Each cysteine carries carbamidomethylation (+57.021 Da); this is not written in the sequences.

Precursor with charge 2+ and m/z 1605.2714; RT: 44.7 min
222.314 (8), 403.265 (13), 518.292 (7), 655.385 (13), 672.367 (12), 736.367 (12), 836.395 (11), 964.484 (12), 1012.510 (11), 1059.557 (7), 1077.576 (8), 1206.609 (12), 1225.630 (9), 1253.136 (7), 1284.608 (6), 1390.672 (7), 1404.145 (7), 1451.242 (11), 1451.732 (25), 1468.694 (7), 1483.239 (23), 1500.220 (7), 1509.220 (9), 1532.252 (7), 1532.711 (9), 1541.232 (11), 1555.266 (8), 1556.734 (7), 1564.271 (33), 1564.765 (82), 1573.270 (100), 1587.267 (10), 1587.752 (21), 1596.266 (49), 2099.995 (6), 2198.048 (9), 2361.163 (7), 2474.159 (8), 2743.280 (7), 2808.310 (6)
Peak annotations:
- y3, 403.265
- y4, 518.292
- y6, 736.367
- y8, 1012.510
- y10, 1225.630
- y21++, 1284.608
- y25++, 1483.239
- b8, 836.395
- b9, 964.484
- b10, 1077.576
- b11, 1206.609
- b19, 2198.048
- b21, 2474.159
- b24++, 1404.145
- y6-CH4SO, 672.367
- y25-CH4SO++, 1451.242
- y26-NH3++, 1532.252
- b10-H2O, 1059.557
- b24-CH4SO, 2743.280
- precursor-CH4SO++, 1573.270
- precursor-H2O++, 1596.266
- y25-CH4SO++ 13C, 1451.732
Proposed sequence: EDGNILGHKLEYNYNSHNVYIM(+15.99)ADKQK
Reliability: 90%
PTMs: oxidation on M22; Calculated mass: 3208.5248 Da; Bond coverage: 11 of 26; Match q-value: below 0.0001; From protein: Green fluorescent protein (GFP, P42212); Protein positions: 132-158; Taxon: Aequorea victoria; Observed mass: 3208.528 Da

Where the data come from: Sample: Homo sapiens. The sample: strain: HEK293T; material: cells; genotype: overexpression of Flag-tagged human RIPK1; treatment: anti-Flag pull-down of Flag-RIPK1; extract: anti-Flag immunoprecipitate, in-gel tryptic digest. Proteins were cut into peptides with trypsin. Instrument: Orbitrap Fusion (fragmentation by HCD).